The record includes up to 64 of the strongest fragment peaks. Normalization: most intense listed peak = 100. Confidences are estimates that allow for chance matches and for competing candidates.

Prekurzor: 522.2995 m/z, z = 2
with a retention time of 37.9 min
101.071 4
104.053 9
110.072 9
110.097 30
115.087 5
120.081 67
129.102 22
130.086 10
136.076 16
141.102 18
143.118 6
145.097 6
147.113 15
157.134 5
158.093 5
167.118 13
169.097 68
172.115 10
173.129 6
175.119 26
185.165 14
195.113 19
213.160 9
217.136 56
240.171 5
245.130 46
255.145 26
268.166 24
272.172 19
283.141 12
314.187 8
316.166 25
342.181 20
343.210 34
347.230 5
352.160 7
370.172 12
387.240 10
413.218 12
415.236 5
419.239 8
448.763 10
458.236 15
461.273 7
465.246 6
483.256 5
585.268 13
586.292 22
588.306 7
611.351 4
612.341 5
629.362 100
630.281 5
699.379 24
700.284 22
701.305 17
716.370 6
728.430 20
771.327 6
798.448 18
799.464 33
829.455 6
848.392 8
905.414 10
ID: FPAVPANSLK, probability 99%
Monoisotopic mass: 1042.5811 Da
Precursor error: +3.2 ppm
Share of listed intensity explained: 45%
Bonds covered: 7 of 9
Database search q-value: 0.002
Peptide ends: one end was not made by the enzyme
Matched peaks: y1 (147.113); y3 (347.230); y4 (461.273); y6 (629.362); y7 (728.430); y8 (799.464); y9++ (448.763); b2 (245.130); b3 (316.166); b4 (415.236); y1-H2O (129.102); y1-NH3 (130.086); y6-H2O (611.351); y6-NH3 (612.341); a2 (217.136); a4 (387.240); int(PAV) (268.166); int(PAN) (283.141); int(PANS) (370.172); int(PANSL) (483.256); F immonium (120.081)

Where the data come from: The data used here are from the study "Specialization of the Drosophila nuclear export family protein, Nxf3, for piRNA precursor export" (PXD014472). Taxonomy: Drosophila melanogaster. Recorded for this sample: strain: w1118; material: ovary; genotype: wild type (control); time: 3-5 days old; treatment: Nxf3 immunoprecipitation; extract: anti-Nxf3 immunoprecipitate, on-bead trypsin digest. Protease: trypsin. Mass spectrometer Q Exactive HF, fragmentation HCD.